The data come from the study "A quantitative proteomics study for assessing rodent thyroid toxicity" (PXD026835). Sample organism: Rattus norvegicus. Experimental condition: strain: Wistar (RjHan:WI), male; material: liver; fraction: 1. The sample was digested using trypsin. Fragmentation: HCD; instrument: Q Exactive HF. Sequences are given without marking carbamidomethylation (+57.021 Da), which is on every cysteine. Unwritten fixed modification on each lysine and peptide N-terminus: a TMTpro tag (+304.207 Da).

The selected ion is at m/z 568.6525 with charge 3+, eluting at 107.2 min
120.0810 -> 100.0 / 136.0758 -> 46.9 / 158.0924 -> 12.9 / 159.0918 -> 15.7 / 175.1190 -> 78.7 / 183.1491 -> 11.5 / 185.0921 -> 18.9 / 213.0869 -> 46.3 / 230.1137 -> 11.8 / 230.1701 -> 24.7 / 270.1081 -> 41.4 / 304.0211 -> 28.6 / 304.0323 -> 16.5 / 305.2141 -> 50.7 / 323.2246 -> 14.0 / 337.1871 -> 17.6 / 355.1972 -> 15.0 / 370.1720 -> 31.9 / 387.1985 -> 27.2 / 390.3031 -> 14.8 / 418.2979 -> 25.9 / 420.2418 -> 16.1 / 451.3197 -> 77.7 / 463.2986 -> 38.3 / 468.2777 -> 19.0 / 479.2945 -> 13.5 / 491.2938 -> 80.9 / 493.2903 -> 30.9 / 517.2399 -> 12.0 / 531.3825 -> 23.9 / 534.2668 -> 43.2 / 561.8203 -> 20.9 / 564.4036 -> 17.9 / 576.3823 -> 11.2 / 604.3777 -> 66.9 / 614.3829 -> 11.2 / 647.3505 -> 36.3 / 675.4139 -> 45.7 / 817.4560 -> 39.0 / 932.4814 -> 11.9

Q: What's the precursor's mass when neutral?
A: Taking the proton mass 1.00728 off the m/z and then multiplying by 3 gives 1702.936 Da.

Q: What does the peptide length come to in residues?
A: A total of 12 residues.

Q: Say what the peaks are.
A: immonium F 120.0810 | b1 491.2938 | y1 175.1190 | b2 604.3777 | tag ion 305.2141 | int. PD 213.0869 | b3 675.4139 | y4 534.2668 | int. PDG 270.1081 | y7 817.4560 | a1 463.2986 | y5 647.3505 | y3-NH3 370.1720 | y3 387.1985 | int. PD-CO 185.0921 | immonium W 159.0918 | y1-NH3 158.0924 | y4-NH3 517.2399 | y8 932.4814 | a2 576.3823

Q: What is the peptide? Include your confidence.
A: WLAPDGLIFPDR
Confidence: 99%